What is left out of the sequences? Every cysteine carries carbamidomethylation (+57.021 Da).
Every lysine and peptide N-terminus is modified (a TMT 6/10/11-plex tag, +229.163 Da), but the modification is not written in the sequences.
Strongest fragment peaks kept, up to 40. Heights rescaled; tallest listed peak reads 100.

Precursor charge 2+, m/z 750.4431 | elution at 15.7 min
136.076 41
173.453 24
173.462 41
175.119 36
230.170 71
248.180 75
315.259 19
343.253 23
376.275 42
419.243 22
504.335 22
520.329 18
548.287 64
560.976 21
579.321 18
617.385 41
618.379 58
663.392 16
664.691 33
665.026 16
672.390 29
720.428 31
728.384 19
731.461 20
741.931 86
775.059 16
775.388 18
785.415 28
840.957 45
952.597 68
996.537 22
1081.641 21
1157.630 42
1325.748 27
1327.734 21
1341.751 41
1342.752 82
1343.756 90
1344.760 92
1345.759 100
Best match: IHKDEIMR (98%)
Modified residues: only the fixed ones | Formula: C60[13C]8H116N16[15N]2O17S | Calculated monoisotopic mass: 1498.8696 Da | Mass error: +1.4 ppm | Share of listed intensity explained: 30% | Organism: Homo sapiens | Measured neutral mass: 1498.872 Da | Stretches of unproven order: H2-D4, I6-M7
What each peak is: 175.119 is y1; 230.170 is cleaved tag; 315.259 is a1; 343.253 is b1; 419.243 is y3; 548.287 is y4; 579.321 is y7^2; 663.392 is b7^2; 741.931 is prec-17^2; 952.597 is b4; 1081.641 is b5; 1157.630 is y7

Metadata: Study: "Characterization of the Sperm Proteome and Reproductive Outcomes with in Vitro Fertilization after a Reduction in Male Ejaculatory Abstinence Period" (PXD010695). Species sampled: Homo sapiens. Recorded for this sample: material: sperm from semen; clinical group: normal. Enzyme: trypsin. Instrument: Orbitrap Fusion (fragmentation by HCD).